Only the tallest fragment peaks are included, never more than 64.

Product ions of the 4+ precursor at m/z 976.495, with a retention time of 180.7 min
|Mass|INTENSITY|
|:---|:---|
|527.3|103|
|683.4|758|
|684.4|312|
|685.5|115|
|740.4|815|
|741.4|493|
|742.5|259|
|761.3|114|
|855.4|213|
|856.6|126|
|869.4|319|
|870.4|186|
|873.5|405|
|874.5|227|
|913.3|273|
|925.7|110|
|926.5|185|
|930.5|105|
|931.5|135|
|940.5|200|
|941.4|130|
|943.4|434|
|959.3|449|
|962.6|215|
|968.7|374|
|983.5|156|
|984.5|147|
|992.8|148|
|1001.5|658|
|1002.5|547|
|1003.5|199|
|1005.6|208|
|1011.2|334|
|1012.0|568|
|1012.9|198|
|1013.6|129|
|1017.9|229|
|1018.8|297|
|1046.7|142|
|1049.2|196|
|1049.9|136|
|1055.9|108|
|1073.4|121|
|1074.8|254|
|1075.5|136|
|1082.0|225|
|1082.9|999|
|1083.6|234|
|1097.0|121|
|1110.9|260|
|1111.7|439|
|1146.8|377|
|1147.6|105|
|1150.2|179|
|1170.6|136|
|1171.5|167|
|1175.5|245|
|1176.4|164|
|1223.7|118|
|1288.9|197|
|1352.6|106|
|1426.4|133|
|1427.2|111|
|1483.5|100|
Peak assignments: y8 at 740.4, y7 at 683.4, b10 at 1001.5, y18++ at 1012.0, y8 iso1 at 741.4, b8 at 873.5, y29+++ at 1011.2, y9 at 869.4, y7 iso1 at 684.4, b8 iso1 at 874.5, b8-H2O at 855.4, y10 at 940.5, y9 iso1 at 870.4, b10-H2O at 983.5, y10 iso1 at 941.4, b8-H2O iso1 at 856.6, b9 at 930.5
Proposed sequence: EEETEAAIGAPPTATEGPETK(+229.16)PVLMALAEGPGAEGPR (confidence 0.90)
Elemental formula: C165[13C]4H273N42[15N]O60S
Intensity explained: 37%
Source protein: Transcription intermediary factor 1-beta (TRIM28, Q13263)
Residues: 555-591
Order not shown by the fragments: E1-I8, P11-E19, T20-L27, P31-R37

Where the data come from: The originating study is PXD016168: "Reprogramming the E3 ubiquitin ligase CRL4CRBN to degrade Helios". Species sampled: Homo sapiens. Digestion of the proteins employed trypsin. Measured on Orbitrap Fusion Lumos (CID). Fragment masses are of low resolution, good to about 0.5 m/z.